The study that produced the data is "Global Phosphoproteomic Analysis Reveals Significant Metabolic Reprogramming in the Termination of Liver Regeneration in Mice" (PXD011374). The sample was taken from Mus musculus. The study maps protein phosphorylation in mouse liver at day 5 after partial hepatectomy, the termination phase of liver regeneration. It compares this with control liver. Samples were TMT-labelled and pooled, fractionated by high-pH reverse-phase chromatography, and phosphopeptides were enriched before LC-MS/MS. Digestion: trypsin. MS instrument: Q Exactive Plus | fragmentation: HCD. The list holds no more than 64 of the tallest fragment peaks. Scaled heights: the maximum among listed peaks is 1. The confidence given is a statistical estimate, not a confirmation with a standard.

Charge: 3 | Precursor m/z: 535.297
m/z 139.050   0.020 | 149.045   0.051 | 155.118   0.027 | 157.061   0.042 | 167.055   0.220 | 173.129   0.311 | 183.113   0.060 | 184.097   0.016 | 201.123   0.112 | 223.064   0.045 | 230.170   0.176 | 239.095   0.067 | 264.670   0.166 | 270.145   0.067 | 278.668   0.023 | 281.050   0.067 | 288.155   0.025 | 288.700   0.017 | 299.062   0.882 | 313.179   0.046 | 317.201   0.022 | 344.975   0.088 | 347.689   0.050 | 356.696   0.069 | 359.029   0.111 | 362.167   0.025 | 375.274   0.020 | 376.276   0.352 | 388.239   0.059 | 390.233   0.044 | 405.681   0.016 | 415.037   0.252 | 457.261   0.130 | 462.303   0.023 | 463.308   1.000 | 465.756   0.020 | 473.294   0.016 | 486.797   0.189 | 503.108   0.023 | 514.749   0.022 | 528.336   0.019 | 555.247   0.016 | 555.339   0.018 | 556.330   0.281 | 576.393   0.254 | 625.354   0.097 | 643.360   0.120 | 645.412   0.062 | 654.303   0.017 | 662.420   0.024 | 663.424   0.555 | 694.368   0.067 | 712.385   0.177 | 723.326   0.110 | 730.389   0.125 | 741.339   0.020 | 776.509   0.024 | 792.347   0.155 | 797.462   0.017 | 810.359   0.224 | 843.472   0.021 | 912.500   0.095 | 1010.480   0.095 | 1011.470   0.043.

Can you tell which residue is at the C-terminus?
K, lysine.

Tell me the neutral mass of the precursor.
The neutral mass is 1602.869 Da, from (m/z − 1.00728) × 3.

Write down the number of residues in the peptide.
A total of 11 residues.

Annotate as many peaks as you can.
{"376.276": "y1", "463.308": "y2", "576.393": "y3", "288.700": "y3++", "663.424": "y4", "776.509": "y5", "317.201": "b1", "388.239": "b2", "654.303": "b4", "741.339": "b5", "645.412": "y4-H2O", "457.261": "b3-H3PO4", "556.330": "b4-H3PO4", "643.360": "b5-H3PO4", "723.326": "b5-H2O", "730.389": "b6-H3PO4", "810.359": "b6-H2O", "843.472": "b7-H3PO4", "1010.480": "b8-H2O", "173.129": "int SI-CO", "183.113": "int SI-H2O", "201.123": "int SI", "270.145": "int SSI-H2O", "288.155": "int SSI", "230.170": "tag ion"}

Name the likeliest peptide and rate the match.
(tmt)-SAS(ph)VSSISLSK(tmt) (prob. 99%)

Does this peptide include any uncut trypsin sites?
Missed cleavages: none.

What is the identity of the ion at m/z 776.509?
For m/z 776.509, the assignment is y5: the last 5 residues (ISLSK), charge 1+.

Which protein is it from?
Son of sevenless homolog 1 (Sos1, Q62245), residues 1118 to 1128 (not unique: other genes encoding it, 1).